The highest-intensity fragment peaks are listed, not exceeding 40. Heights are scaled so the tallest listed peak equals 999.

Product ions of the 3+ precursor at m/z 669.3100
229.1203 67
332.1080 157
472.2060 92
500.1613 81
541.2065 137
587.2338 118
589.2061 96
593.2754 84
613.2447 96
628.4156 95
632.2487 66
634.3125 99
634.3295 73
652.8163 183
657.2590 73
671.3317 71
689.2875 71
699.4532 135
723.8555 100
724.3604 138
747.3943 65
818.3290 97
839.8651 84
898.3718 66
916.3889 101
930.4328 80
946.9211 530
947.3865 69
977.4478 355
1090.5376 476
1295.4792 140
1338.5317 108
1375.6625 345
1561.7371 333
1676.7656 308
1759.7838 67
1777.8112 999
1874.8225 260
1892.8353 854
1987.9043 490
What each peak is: 1777.8112 -> y16, 1892.8353 -> y17, 946.9211 -> y17 2+, 1090.5376 -> y9, 977.4478 -> y8, 1375.6625 -> y12, 1561.7371 -> y14, 1676.7656 -> y15, 1874.8225 -> y17-H2O, 652.8163 -> y11 2+, 332.1080 -> int DTD, 724.3604 -> y13 2+ M+1, 916.3889 -> b9, 723.8555 -> y13 2+, 634.3125 -> y5, 613.2447 -> b6-H2O, 593.2754 -> y16 3+, 229.1203 -> b2, 1759.7838 -> y16-H2O, 898.3718 -> b9-H2O, 747.3943 -> y6
Rank 1: LDTDDAADVIDDLDDTKR
Confidence: 0.99
Modified residues: none
Chemical formula: C81H132N22O37
Calculated monoisotopic mass: 2004.9124 Da
Explained intensity: 72%
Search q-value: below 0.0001
Protein: Magnesium transporter MgtE (CCNA_02256, A0A0H3CA80)
Protein positions: 130-147
Species: Caulobacter vibrioides
Precursor neutral mass: 2004.908 Da
Termini: one end was not made by the enzyme
Order taken from the database: D8-V9, D14-R18

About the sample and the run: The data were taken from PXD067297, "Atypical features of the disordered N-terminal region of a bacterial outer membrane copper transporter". The sample analysed here came from Caulobacter vibrioides NA1000. Digested with trypsin. Instrument = timsTOF Pro.